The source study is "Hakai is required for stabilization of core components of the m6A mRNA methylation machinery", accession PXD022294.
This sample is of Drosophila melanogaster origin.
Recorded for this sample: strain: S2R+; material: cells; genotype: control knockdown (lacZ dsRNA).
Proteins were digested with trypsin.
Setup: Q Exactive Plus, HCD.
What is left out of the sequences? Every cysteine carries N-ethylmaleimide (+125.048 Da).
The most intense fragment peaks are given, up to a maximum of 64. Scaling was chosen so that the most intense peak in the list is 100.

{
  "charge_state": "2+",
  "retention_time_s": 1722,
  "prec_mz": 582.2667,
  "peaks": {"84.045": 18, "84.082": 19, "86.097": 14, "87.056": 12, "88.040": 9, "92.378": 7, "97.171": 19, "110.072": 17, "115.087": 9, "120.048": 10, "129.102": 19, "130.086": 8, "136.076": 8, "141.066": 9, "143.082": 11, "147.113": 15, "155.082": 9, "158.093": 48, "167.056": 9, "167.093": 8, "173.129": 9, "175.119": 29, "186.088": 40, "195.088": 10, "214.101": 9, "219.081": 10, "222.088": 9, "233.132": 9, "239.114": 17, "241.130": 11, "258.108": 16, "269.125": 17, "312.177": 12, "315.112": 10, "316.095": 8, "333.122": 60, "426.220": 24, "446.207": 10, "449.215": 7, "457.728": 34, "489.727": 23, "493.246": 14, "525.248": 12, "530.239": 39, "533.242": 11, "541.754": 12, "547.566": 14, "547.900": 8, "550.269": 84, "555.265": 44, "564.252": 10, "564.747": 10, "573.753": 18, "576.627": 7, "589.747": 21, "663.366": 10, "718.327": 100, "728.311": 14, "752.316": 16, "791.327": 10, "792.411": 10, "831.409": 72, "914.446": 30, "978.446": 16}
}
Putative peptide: NAM(ox)LYENHR
Probability: 0.99
Mods: oxidation on M3
Molecular formula: C48H74N16O16S
Calculated mass: 1162.5189 Da
Observed mass: 1162.519 Da
Residues the ladder does not order: none
Peak assignments: 175.119 [y1+], 312.177 [y2+], 426.220 [y3+], 555.265 [y4+], 718.327 [y5+], 831.409 [y6+], 978.446 [y7+], 489.727 [y7++], 525.248 [y8++], 186.088 [b2+], 333.122 [b3+], 446.207 [b4+], 914.446 [y7-CH4SO+], 457.728 [y7-CH4SO++], 493.246 [y8-CH4SO++], 269.125 [b3-CH4SO+], 315.112 [b3-H2O+], 316.095 [b3-NH3+], 87.056 [a1+], 158.093 [a2+], 550.269 [p-CH4SO++], 573.753 [p-NH3++], 219.081 [internal AM(ox)], 84.045 [imm E-H2O], 86.097 [imm L/I], 110.072 [imm H], 136.076 [imm Y]